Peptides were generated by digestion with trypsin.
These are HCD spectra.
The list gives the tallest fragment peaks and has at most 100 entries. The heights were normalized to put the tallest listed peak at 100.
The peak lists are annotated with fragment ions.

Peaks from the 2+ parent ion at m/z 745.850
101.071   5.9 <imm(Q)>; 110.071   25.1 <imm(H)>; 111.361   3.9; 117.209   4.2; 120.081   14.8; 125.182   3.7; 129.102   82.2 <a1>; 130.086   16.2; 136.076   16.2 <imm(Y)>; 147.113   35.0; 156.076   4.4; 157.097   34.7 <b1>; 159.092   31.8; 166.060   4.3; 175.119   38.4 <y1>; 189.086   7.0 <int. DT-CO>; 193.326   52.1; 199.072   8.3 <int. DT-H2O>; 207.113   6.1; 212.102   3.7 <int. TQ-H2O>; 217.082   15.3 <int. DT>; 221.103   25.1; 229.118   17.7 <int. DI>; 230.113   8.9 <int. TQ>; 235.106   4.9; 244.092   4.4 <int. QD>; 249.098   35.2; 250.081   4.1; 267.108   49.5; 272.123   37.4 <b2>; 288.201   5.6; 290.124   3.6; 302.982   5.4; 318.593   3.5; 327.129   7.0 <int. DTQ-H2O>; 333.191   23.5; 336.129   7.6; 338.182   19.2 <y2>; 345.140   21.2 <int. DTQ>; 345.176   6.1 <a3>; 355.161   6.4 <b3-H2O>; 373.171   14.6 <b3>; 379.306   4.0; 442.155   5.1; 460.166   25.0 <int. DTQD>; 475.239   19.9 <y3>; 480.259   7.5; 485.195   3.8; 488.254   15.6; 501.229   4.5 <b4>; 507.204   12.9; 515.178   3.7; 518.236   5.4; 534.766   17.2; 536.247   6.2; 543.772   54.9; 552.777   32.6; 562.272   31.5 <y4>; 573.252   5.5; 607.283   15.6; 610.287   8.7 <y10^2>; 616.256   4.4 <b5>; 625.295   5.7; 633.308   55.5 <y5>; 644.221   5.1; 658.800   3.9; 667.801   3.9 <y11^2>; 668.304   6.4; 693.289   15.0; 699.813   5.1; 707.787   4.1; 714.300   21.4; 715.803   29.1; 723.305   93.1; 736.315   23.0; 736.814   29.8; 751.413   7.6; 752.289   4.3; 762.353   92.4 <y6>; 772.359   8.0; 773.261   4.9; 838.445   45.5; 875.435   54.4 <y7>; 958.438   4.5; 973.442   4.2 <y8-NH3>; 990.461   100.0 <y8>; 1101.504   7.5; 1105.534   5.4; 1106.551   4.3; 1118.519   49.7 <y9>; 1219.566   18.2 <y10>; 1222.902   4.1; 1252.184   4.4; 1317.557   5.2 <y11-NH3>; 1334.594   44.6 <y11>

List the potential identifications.
1) [+43.0058]-IDTQDIEASHYR | confident, 99%

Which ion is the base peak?
Peak at m/z 990.461, assigned y8: the last 8 residues (DIEASHYR), charge 1+.

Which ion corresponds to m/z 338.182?
Peak m/z 338.182 -> y2: the last 2 residues (YR), charge 1+.